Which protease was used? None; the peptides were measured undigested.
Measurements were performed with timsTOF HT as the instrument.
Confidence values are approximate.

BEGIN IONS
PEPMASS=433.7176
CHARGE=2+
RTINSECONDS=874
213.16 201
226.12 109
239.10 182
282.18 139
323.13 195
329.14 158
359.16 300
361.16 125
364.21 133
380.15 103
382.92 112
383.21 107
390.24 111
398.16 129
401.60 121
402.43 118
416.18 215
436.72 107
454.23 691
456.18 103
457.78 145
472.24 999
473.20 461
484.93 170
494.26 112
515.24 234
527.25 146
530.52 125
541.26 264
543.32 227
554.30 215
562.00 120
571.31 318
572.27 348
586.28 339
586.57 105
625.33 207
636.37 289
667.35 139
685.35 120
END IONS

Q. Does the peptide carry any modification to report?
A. No.

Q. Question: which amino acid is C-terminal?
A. Tyrosine (Y).

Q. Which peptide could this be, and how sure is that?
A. DDKIVGGY (secure)

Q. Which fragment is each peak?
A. y2 239.10 | y6 636.37 | b3 359.16 | b4 472.24 | b5 571.31 | b7 685.35 | b4-H2O 454.23 | b7-H2O 667.35

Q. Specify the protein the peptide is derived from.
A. Anionic trypsin-2 (Prss2, P07146), residues 21 to 28 (shared; other genes: 14).

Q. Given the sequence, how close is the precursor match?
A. The theoretical value, m/z 433.7164, yields a relative error of +2.9 ppm.

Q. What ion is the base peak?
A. The signal at m/z 472.24 is annotated b4: the first 4 residues (DDKI), charge 1+.